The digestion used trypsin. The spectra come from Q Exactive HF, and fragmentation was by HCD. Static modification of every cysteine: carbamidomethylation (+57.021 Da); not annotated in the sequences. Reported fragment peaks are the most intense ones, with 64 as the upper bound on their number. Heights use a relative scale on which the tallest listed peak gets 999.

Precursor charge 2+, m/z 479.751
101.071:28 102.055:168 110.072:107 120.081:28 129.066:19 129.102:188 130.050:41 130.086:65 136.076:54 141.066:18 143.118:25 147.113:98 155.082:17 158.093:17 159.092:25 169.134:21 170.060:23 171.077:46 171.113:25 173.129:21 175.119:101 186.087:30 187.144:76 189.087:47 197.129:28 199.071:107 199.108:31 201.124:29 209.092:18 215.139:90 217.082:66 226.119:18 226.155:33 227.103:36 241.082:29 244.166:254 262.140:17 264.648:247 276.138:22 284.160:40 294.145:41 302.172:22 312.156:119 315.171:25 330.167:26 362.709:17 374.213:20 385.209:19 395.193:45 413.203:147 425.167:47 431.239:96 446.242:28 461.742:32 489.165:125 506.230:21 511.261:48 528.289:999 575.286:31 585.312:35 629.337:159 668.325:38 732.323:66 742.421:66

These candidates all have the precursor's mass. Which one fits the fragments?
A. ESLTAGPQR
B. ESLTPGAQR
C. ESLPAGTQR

ESLTPGAQR (B). Count of matched b and y ions: 8 for A, 10 for B and 6 for C.

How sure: confident
Peak assignments: 101.071 imm(Q) | 102.055 a1 | 129.066 internal GA | 155.082 internal PG | 158.093 y1-NH3 | 171.113 internal TP-CO | 173.129 internal SL-CO | 175.119 y1 | 187.144 internal LT-CO | 189.087 a2 | 197.129 internal LT-H2O | 199.071 b2-H2O | 199.108 internal TP | 201.124 internal SL | 215.139 internal LT | 217.082 b2 | 226.119 internal PGA | 264.648 y5²⁺ | 302.172 a3 | 312.156 b3-H2O | 315.171 y6²⁺ | 330.167 b3 | 362.709 y7-H2O²⁺ | 374.213 y3 | 413.203 b4-H2O | 431.239 y4 | 511.261 y5-NH3 | 528.289 y5 | 629.337 y6 | 742.421 y7
Further peaks fit a co-eluting peptide: M[Oxidation]KGLEEPEM[Oxidation]DPK [z=3] - 147.113 y1 | 244.166 y2 | 276.138 b2 | 446.242 b4 | 506.230 y4 | 575.286 b5 | 732.323 y6